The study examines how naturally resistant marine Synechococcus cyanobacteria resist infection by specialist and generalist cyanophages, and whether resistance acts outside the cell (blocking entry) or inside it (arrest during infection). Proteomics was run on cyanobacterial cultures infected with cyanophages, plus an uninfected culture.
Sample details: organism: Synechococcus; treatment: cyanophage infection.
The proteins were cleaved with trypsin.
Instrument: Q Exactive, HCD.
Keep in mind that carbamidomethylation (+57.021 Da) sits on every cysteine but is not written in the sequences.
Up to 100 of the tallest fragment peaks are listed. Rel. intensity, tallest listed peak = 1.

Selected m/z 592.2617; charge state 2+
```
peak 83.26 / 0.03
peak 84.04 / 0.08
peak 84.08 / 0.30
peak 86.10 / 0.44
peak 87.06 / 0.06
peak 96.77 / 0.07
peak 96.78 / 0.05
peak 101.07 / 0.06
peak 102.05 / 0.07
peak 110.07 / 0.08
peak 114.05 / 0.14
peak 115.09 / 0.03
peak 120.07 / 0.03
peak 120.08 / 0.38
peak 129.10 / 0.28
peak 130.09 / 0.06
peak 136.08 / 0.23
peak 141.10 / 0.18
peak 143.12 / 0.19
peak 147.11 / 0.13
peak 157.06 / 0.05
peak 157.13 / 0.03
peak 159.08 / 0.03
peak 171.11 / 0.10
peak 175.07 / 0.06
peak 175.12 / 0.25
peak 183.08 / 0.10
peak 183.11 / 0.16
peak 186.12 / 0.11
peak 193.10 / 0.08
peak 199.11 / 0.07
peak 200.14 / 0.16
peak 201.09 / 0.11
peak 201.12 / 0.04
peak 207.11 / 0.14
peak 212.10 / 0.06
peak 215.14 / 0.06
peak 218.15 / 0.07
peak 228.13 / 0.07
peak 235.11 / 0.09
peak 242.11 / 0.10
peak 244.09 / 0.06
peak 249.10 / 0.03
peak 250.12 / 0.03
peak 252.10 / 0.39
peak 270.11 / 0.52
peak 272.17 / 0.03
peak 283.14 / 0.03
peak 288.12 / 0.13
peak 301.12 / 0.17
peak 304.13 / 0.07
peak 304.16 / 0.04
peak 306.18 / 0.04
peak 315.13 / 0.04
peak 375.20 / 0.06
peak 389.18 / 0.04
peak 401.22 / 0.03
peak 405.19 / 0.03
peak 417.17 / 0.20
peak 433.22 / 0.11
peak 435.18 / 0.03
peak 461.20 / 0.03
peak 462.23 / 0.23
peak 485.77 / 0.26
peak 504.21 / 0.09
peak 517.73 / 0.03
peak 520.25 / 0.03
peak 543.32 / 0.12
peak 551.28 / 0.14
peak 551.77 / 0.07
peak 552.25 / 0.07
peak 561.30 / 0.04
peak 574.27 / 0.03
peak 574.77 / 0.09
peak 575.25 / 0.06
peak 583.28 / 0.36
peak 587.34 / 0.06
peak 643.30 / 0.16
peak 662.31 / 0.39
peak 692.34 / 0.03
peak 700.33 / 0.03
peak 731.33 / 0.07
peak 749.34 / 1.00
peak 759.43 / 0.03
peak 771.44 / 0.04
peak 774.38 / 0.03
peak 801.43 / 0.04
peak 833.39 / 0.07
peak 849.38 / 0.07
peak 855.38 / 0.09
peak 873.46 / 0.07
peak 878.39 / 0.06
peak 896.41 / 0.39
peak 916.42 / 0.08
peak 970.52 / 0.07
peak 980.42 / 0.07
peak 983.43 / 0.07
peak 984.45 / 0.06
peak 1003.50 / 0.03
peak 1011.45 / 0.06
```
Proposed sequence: [+42.0106]-ASSFSAESAER (0.99)
Precursor mass error: -5.4 ppm
Share of listed intensity explained: 38%
Bonds covered: 9 of 10
Peak labels: {"749.34": "y7", "270.11": "b3-H2O", "662.31": "y6", "896.41": "y8", "120.08": "imm F", "175.12": "y1", "462.23": "y4", "417.17": "b4-H2O", "114.05": "b1", "288.12": "b3", "201.09": "b2", "183.08": "b2-H2O", "504.21": "b5-H2O", "84.04": "imm E-H2O", "102.05": "imm E", "731.33": "y7-H2O", "575.25": "b6-H2O", "375.20": "y3", "878.39": "y8-H2O", "304.16": "y2", "435.18": "b4"}